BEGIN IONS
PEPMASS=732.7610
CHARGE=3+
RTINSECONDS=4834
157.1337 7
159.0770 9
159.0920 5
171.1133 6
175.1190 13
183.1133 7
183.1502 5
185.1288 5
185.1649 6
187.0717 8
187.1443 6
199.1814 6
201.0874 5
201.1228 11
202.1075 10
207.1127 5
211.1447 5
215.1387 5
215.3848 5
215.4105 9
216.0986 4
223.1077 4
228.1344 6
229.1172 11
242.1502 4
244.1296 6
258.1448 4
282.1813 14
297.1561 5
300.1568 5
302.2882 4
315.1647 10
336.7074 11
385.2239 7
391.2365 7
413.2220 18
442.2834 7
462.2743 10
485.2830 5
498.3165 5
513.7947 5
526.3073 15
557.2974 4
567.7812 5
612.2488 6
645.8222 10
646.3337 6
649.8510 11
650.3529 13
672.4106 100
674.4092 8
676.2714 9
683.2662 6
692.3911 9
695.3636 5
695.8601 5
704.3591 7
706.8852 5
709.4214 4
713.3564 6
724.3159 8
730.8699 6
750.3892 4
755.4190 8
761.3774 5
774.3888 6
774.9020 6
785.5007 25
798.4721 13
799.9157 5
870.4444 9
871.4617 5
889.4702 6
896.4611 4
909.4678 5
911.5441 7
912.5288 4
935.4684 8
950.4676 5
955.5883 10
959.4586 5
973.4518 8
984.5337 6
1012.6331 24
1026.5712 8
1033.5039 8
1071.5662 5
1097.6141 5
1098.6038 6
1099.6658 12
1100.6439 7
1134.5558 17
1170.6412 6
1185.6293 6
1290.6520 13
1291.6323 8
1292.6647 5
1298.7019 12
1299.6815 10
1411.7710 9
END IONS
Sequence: LDKLKEAIDASGGLIPLAMIK, probability 99%
Molecular formula: C99H174N24O29S
Precursor mass error: +0.6 ppm
Explained intensity: 45%
Cleavages seen: 12 of 20
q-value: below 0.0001
Species: Ectocarpus siliculosus
Measured neutral mass: 2195.261 Da
Residues the ladder does not order: L1-D2, K3-A7, P16-L17, M19-K21
Explained peaks: {"y6": 672.4106, "y7": 785.5007, "y10": 1012.6331, "internal PLAM": 413.2220, "internal PLAMI": 526.3073, "internal PLA": 282.1813, "b7": 798.4721, "b13 2+ isotope": 650.3529, "y11": 1099.6658, "b13": 1298.7019, "b2": 229.1172, "a2": 201.1228, "b13 2+": 649.8510, "y6 2+": 336.7074, "internal SGGL": 315.1647, "y4": 462.2743, "y9": 955.5883, "b14": 1411.7710, "b9": 1026.5712, "b8": 911.5441, "y3": 391.2365, "internal GGL": 228.1344, "b10": 1097.6141, "b9 2+": 513.7947, "internal AID": 300.1568, "internal ASG": 216.0986, "b6-H2O": 709.4214}
Probably co-isolated: YSQGNVSAVGVTYDGHTALTR, charge 3, m/z 732.70; its peaks: y1 175.1190, y7 755.4190, y8 870.4444, y9 1033.5039, y10 1134.5558

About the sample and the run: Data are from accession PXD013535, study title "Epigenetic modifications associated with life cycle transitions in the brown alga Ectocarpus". Sampled organism(s): Ectocarpus siliculosus. The sample: strain: Ec32; material: histones from isolated nuclei; extract: acid-extracted histones, SDS-PAGE gel band, protease digest. Protease for the digest: trypsin. MS2 spectra: HCD, acquired on Q Exactive HF-X.